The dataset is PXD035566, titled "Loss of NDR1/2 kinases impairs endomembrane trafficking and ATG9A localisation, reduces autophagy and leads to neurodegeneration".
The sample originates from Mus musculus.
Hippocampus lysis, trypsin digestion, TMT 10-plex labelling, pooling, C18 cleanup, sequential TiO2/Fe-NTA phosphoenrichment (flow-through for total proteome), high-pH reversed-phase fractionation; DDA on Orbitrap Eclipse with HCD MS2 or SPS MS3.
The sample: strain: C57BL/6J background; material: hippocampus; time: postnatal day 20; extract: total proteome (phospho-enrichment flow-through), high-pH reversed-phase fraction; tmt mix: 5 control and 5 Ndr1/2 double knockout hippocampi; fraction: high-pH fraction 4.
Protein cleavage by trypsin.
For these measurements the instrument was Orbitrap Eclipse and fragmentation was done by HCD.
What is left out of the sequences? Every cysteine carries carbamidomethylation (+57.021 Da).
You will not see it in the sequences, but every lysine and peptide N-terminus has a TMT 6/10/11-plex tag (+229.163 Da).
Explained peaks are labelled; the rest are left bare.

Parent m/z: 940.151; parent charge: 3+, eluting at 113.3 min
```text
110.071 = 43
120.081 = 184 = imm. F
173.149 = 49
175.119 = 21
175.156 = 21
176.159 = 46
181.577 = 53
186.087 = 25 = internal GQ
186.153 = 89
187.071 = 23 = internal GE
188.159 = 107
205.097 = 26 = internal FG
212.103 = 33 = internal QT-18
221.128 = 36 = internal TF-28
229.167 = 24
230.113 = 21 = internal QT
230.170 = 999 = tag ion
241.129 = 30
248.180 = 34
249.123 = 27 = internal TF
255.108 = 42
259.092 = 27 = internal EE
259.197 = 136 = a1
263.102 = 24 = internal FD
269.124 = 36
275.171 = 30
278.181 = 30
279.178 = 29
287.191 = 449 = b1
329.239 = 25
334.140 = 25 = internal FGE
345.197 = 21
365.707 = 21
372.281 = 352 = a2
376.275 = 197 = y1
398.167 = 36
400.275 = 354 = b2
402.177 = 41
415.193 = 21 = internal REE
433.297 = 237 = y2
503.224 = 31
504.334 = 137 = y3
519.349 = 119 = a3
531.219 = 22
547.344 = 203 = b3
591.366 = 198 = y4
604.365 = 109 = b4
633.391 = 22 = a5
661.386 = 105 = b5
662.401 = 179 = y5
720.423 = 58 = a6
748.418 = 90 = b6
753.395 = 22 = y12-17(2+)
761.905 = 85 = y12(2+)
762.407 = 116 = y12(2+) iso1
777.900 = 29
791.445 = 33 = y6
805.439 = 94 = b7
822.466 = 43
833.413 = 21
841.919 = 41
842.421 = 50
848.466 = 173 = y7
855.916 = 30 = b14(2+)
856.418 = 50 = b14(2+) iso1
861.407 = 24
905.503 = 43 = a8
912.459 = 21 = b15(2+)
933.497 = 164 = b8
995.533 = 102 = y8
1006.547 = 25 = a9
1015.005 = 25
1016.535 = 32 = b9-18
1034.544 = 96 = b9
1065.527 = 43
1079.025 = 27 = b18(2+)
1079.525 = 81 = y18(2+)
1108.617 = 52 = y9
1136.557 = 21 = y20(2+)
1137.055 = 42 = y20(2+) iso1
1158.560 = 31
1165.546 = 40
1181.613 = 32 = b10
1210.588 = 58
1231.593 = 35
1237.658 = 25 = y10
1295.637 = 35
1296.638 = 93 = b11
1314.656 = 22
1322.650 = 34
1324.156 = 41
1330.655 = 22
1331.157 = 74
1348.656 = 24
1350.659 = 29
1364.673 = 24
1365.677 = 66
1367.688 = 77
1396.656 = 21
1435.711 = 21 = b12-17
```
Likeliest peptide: GLFGGSGQTFDREELFGEASAGK, confident, 99%
Modified residues: only the fixed ones
Chemical formula: C119[13C]8H194N30[15N]2O40
Protein match: Syntaxin-binding protein 5-like (Stxbp5l, Q5DQR4)
Observed mass: 2817.431 Da
Residues whose order the peaks leave open: R12-E13